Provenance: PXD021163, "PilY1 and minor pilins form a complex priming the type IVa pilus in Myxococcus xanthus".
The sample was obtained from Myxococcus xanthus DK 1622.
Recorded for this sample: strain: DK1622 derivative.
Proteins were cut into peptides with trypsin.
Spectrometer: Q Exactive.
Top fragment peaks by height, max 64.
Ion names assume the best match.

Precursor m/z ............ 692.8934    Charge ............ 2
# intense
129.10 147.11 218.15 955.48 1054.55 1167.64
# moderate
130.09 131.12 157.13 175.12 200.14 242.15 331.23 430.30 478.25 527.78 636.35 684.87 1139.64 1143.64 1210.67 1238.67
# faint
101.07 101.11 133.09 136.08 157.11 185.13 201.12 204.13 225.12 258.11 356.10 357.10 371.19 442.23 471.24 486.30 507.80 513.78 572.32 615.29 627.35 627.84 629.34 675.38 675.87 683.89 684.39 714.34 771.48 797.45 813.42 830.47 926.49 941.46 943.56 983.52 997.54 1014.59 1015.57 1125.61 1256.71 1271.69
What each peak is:
Imm-Q: 101.07
Imm-K: 101.11
y1-H2O: 129.10
y1-NH3: 130.09
y1: 147.11
internal AI-CO: 157.13
internal AI: 185.13
y2-H2O: 200.14
y2-NH3: 201.12
y2: 218.15
b2-NH3: 225.12
b2: 242.15
internal QE: 258.11
y3: 331.23
b3: 371.19
y4: 430.30
b4: 442.23
b8++: 478.25
y9++: 507.80
b9++: 527.78
y10++: 572.32
y11-H2O++: 627.35
y11-NH3++: 627.84
y11++: 636.35
p-H2O++: 683.89
p-NH3++: 684.39
y7: 830.47
y8: 943.56
b8: 955.48
y9: 1014.59
b9: 1054.55
a10: 1139.64
y10: 1143.64
b10: 1167.64
b11: 1238.67
y11: 1271.69
Proposed peptides:
  IQEAIREDVIAK (confidence 99%)
Mods: none | Formula: C60H105N17O20 | Cleavages seen: 9 of 11 | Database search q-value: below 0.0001 | Source protein: S-adenosylmethionine synthase (metK, Q1CY83) | Organism: Myxococcus xanthus | Precursor neutral mass: 1383.772 Da